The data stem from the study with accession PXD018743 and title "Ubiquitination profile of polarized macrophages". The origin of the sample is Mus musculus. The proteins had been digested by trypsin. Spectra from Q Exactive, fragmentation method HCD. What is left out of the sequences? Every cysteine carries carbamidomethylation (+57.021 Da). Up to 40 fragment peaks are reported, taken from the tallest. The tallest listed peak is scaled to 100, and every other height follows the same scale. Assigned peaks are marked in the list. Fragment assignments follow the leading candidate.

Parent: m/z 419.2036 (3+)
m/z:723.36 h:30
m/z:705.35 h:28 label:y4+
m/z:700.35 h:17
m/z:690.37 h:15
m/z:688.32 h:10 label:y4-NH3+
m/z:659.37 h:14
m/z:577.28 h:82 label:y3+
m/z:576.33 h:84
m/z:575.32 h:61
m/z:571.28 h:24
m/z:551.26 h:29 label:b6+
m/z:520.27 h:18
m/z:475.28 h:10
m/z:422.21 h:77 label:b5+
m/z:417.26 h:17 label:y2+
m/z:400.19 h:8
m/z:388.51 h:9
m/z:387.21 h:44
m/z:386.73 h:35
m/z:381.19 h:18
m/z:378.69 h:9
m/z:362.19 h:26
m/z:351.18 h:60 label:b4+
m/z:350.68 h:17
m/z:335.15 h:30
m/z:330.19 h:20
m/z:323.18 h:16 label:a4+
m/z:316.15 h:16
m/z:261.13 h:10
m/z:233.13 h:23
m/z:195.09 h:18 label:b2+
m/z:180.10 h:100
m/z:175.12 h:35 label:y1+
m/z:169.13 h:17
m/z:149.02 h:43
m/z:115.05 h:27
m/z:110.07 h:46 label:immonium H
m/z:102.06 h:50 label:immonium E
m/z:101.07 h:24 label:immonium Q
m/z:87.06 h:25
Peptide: HGGVAEQCK(gg)R
ID confidence: 0.99
PTMs: a diglycine remnant of ubiquitin on K9
Cleavages seen: 7 of 9
Protein: Dedicator of cytokinesis protein 10 (Dock10, Q8BZN6)
Location: 1990-1999
Species: Mus musculus
Observed mass: 1254.589 Da